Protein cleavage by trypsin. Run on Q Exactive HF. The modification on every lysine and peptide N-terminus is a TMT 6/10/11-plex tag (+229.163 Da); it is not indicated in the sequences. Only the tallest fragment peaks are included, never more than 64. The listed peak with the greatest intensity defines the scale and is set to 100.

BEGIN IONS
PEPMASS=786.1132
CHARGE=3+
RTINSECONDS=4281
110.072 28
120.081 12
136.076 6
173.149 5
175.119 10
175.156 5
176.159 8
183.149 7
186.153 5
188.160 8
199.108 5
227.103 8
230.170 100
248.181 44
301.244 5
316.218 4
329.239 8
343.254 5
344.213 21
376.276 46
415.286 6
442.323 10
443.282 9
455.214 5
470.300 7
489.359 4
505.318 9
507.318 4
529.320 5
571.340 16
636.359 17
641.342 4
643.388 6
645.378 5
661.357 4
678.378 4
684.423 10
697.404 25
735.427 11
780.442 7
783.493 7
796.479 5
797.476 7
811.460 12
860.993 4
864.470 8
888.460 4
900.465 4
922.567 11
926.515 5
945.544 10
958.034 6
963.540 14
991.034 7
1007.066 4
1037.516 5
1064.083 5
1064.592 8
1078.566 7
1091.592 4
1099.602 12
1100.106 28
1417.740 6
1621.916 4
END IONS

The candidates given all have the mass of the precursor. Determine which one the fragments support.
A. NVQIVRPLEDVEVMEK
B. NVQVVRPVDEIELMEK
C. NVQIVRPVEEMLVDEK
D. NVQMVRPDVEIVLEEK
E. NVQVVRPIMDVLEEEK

Choose A, NVQIVRPLEDVEVMEK. Per candidate, the matched b and y ions number 21 for A, 10 for B, 14 for C, 8 for D and 9 for E.

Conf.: high, 99%
Annotation: 230.17: cleaved tag | 316.22: a1 | 344.21: b1 | 376.28: y1 | 415.29: a2 | 443.28: b2 | 455.21: PLED internal | 470.30: b6++ | 505.32: y2 | 571.34: b3 | 636.36: y3 | 684.42: b4 | 697.40: b10++ | 735.43: y4 | 780.44: p-NH3+++ | 783.49: b5 | 811.46: b12++ | 860.99: b13++ | 864.47: y5 | 922.57: b6-NH3 | 926.52: b14++ | 963.54: y6 | 991.03: b15++ | 1007.07: y15++ | 1078.57: y7 | 1417.74: y10 | 1621.92: b12